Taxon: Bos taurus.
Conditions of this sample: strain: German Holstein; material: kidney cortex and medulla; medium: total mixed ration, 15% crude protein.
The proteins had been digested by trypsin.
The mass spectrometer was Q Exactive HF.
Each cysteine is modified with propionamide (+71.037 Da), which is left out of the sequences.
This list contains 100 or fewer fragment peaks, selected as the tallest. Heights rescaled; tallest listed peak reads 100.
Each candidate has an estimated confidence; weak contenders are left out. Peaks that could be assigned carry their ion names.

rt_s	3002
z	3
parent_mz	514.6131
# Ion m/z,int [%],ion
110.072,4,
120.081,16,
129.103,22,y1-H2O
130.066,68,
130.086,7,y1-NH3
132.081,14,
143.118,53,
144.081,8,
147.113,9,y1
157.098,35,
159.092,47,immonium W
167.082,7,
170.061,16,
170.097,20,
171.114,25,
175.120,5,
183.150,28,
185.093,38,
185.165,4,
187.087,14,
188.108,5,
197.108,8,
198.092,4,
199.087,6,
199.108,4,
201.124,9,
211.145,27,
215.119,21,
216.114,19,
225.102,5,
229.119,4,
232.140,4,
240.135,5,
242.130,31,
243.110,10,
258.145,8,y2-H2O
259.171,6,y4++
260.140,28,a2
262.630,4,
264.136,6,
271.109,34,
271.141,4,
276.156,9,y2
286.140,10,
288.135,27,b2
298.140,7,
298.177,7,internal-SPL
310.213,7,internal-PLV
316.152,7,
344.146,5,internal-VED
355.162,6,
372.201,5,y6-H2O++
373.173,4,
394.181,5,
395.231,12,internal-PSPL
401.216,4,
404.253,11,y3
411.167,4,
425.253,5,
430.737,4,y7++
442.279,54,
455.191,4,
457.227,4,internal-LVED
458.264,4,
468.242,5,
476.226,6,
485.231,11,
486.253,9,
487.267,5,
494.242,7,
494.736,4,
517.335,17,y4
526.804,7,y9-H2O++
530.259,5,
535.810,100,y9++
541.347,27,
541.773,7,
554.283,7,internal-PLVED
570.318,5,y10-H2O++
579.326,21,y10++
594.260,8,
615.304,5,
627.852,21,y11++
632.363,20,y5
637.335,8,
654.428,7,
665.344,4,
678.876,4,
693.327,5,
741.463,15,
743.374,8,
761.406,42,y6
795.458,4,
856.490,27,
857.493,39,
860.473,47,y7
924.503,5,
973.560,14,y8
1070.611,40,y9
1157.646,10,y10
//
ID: WTPSPLVEDLKEK [99%]
Modified residues: none
Molecular formula: C71H112N16O22
Theoretical neutral mass: 1540.8137 Da
Bond coverage: 11 of 12
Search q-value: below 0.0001
Precursor neutral mass: 1540.817 Da
Order not shown by the fragments: W1-T2
Likely co-fragmented peptide: AVDSLVPIGR/2 at m/z 513.80, with b2 171.114, y1 175.120, y2 232.140, b3 286.140, b4 373.173, y4 442.279, y5 541.347, y6 654.428, y7 741.463, b8 795.458, y8 856.490